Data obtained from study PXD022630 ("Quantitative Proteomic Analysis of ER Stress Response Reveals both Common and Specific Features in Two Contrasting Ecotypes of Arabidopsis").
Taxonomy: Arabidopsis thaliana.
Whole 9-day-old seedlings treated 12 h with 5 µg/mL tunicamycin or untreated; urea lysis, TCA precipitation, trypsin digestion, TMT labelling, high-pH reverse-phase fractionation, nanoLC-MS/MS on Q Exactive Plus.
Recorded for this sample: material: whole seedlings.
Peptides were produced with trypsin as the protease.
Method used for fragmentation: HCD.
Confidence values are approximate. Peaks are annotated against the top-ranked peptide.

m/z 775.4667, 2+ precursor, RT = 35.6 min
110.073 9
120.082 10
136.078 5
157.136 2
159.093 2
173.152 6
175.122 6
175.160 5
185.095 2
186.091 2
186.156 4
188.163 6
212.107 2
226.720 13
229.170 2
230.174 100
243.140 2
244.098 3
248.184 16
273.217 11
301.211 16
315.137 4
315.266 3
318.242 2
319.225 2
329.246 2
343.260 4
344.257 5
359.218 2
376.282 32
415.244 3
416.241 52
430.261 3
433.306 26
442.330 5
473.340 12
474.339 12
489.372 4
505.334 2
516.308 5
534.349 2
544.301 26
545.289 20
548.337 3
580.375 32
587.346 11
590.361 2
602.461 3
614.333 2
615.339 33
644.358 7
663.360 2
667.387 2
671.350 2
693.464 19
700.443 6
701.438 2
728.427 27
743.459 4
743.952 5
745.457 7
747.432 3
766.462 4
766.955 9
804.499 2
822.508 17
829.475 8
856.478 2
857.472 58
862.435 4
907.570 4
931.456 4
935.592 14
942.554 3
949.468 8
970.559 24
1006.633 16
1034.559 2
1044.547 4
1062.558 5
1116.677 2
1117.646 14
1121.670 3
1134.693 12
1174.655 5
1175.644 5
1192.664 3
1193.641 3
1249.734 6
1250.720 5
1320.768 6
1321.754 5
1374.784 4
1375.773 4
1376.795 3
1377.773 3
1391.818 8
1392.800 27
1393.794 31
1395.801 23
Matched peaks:
mz,ion
376.282,y1+ +K(+229.16)
433.306,y2+ +G
580.375,y3+ +F
693.464,y4+ +I
822.508,y5+ +E
935.592,y6+ +L
1006.633,y7+ +A
1134.693,y8+ +Q
1249.734,y9+ +D
301.211,b1+ +(+229.16)-A
416.241,b2+ +D
544.301,b3+ +Q
615.339,b4+ +A
728.427,b5+ +L
857.472,b6+ +E
970.559,b7+ +I
1174.655,b9+ +FG
804.499,y5-H2O+
1116.677,y8-H2O+
273.217,a1+
516.308,a3+
587.346,a4+
829.475,a6+
942.554,a7+
766.462,precursor-H2O++
766.955,precursor-NH3++
243.140,internal-LE
244.098,internal-DQ
315.137,internal-DQA
120.082,imm(F)
230.174,cleaved tag
1175.644,b9+ iso1
1250.720,y9+ iso1
Leading candidate: (+229.16)-ADQALEIFGK(+229.16)
Est. probability: 0.99
Modified residues: a TMT 6/10/11-plex tag on the N-terminus and a TMT 6/10/11-plex tag on K10
Chemical formula: C65[13C]8H118N14[15N]2O20
Mass error: +17.5 ppm
Cleavages seen: 9 of 9
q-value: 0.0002
Observed mass: 1548.919 Da